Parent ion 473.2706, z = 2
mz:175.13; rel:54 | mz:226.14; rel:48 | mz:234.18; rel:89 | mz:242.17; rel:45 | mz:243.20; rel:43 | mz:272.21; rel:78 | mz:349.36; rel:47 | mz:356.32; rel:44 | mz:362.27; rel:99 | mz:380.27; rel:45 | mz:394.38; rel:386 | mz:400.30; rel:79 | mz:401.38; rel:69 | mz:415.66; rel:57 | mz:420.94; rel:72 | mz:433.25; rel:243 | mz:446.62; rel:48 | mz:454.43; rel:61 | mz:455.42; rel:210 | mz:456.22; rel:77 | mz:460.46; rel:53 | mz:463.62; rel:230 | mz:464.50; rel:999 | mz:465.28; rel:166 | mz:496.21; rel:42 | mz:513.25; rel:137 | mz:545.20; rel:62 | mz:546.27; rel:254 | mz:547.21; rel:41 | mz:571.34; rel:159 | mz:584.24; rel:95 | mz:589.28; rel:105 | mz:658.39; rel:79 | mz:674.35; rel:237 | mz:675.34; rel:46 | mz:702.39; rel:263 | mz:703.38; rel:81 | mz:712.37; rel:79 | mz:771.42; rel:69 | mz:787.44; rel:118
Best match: SALQIAQSK
Certainty: 0.99
Formula: C40H72N12O14; Calculated monoisotopic mass: 944.5291 Da; Precursor neutral mass: 944.527 Da
Assignments: parent-H2O++ = 464.50 | y7++ = 394.38 | y5 = 546.27 | y4 = 433.25 | y6 = 674.35 | b5 = 513.25 | y7 = 787.44 | y3 = 362.27 | b6 = 584.24 | y2 = 234.18 | b7 = 712.37 | b4 = 400.30 | b3 = 272.21 | a8 = 771.42 | y6 isotope = 675.34 | b5-NH3 = 496.21 | y5 isotope = 547.21

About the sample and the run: The material is from Magallana gigas. Recorded for this sample: material: gill mitochondria; extract: phosphoprotein-enriched mitochondrial proteins. The protease used was trypsin. Dissociation method: CID. The fragment scans are low resolution (about ±0.5 m/z).